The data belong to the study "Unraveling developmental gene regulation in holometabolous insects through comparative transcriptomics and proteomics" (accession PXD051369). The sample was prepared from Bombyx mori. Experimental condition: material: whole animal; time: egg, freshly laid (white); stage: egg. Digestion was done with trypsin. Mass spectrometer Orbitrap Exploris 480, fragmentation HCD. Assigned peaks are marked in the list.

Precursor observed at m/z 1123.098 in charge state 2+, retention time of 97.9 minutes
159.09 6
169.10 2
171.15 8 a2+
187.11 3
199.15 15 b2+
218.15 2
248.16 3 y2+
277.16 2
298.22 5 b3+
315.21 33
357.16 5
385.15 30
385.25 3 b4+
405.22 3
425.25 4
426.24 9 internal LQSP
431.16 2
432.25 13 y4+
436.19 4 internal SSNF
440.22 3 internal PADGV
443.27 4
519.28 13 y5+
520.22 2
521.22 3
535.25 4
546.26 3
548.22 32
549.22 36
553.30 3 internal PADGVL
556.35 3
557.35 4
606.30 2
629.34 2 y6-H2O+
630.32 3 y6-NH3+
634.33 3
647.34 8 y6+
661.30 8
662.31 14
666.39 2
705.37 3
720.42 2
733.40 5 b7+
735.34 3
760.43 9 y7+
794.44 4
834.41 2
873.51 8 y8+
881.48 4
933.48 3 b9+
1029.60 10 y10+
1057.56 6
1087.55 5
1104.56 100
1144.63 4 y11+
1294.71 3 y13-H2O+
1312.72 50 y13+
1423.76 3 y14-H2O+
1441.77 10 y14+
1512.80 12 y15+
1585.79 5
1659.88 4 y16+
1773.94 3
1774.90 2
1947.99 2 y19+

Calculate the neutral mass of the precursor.
Evaluating 2 × (m/z − 1.00728) gives 2244.181 Da.

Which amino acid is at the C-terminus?
It is lysine (K).

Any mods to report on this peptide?
The answer is no.

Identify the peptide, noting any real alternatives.
VVVSSNFAEPADGVLLQSPSTK
Est. probability: 0.99
Other possibilities: none

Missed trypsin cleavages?
Zero missed sites.

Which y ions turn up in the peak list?
y2, y4, y5, y6, y7, y8, y10, y11, y13, y14, y15, y16 and y19.